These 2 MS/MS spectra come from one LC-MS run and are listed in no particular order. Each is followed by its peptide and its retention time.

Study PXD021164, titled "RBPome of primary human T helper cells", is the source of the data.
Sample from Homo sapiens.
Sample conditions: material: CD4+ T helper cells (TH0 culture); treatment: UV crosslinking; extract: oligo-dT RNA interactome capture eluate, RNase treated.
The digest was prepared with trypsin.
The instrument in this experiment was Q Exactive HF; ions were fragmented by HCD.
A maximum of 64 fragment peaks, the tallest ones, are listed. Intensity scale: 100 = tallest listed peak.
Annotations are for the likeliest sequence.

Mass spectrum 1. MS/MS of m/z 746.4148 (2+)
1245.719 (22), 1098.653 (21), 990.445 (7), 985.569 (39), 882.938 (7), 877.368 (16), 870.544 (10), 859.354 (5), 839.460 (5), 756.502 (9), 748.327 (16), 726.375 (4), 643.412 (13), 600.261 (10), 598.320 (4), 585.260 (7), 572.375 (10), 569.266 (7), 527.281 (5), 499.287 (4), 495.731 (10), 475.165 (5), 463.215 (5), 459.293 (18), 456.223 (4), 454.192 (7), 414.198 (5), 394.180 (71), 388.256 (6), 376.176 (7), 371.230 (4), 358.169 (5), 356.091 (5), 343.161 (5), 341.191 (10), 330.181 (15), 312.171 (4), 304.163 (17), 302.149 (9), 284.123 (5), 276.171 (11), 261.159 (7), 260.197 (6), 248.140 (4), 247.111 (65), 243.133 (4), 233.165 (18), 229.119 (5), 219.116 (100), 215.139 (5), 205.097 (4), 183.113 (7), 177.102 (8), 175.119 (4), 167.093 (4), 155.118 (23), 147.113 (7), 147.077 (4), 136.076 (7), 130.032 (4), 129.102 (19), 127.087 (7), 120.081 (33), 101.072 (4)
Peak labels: 147.113 (y(1)), 260.197 (y(2)), 388.256 (y(3)), 459.293 (y(4)), 572.375 (y(5)), 643.412 (y(6)), 756.502 (y(7)), 870.544 (y(8)), 985.569 (y(9)), 1098.653 (y(10)), 1245.719 (y(11)), 247.111 (b(2)), 394.180 (b(3)), 129.102 (y(1)-H2O), 371.230 (y(3)-NH3), 183.113 (b(2)-CH4SO), 330.181 (b(3)-CH4SO), 219.116 (a(2)), 229.119 (IN[+0.9840] internal), 233.165 (FI-CO internal), 261.159 (FI internal), 343.161 (IN[+0.9840]N internal), 414.198 (N[+0.9840]NIA internal), 101.072 (Imm-Q), 120.081 (Imm-F)
Likeliest peptide: M[+15.9949]VFIN[+0.9840]NIALAQIK (high); M[+15.9949]VFINN[+0.9840]IALAQIK (very low)
Too few site-determining ions to place the modification firmly.
tR = 101.1 min

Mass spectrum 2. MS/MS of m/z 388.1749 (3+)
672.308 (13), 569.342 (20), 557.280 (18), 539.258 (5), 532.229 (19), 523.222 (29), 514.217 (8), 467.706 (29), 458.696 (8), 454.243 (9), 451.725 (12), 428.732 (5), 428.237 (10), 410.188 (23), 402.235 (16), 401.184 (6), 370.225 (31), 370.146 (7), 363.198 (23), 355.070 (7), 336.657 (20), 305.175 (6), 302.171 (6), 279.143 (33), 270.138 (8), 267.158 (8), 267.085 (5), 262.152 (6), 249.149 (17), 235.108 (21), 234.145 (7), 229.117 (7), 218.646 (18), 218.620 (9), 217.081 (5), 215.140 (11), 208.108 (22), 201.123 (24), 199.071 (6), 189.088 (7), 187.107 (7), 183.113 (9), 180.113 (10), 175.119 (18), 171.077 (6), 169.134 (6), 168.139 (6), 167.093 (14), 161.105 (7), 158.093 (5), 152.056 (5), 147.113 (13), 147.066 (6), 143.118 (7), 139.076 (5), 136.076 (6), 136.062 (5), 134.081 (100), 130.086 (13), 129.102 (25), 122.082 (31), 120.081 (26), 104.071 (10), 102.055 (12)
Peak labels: 175.119 (y(1)), 262.152 (y(2)), 363.198 (y(3)), 557.280 (y(4)), 279.143 (y(4)^2+), 672.308 (y(5)), 336.657 (y(5)^2+), 410.188 (y(6)^2+), 467.706 (y(7)^2+), 532.229 (y(8)^2+), 229.117 (b(2)), 158.093 (y(1)-NH3), 270.138 (y(4)-H2O^2+), 401.184 (y(6)-H2O^2+), 458.696 (y(7)-H2O^2+), 523.222 (y(8)-H2O^2+), 201.123 (a(2)), 102.055 (Imm-E), 120.081 (Imm-F)
Likeliest peptide: VEDFDH[+57.0215]TSR (high)
tR = 30.6 min